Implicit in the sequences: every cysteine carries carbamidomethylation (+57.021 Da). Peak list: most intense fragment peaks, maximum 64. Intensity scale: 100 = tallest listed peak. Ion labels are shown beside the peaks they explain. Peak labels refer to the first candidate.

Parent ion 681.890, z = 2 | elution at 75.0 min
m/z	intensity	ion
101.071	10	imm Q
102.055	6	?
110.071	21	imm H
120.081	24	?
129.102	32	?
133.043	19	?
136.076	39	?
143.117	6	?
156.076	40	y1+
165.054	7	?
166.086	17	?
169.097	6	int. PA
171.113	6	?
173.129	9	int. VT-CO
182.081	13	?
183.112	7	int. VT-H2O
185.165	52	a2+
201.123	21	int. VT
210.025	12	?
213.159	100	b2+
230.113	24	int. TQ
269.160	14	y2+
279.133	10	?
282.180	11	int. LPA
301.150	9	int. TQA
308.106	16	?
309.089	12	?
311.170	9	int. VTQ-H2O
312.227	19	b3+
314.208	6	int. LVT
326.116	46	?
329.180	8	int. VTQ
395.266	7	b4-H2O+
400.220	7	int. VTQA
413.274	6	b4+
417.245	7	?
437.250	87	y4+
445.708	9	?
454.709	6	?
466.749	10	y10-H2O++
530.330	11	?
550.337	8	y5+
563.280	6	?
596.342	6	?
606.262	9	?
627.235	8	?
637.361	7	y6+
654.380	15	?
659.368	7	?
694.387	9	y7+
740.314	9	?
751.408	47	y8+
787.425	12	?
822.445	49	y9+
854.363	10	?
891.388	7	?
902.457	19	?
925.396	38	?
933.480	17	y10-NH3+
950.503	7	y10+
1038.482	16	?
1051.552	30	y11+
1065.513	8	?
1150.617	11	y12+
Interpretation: VLVTQAGGSLPALH
Estimated confidence: near certain
Modified residues: none | Formula: C61H103N17O18 | Calculated mass: 1361.7667 Da | Intensity explained: 59% | Backbone bonds with an ion: 11 of 13 | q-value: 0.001 | Protein: TBC1 domain family member 17 (TBC1D17, Q9HA65) | Residues: 142-155 | Taxon: Homo sapiens | Specificity: one end was not made by the enzyme | Residues whose order the peaks leave open: V1-L2, P11-A12

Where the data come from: organism=Homo sapiens. Sample details: material: prefrontal cortex, sarkosyl-insoluble filament extract; clinical group: FTLD-TDP type C; extract: sarkosyl-insoluble, chymotrypsin digest; fraction: 1. Digestion of the proteins employed chymotrypsin. For these measurements the instrument was Q Exactive Plus and fragmentation was done by HCD.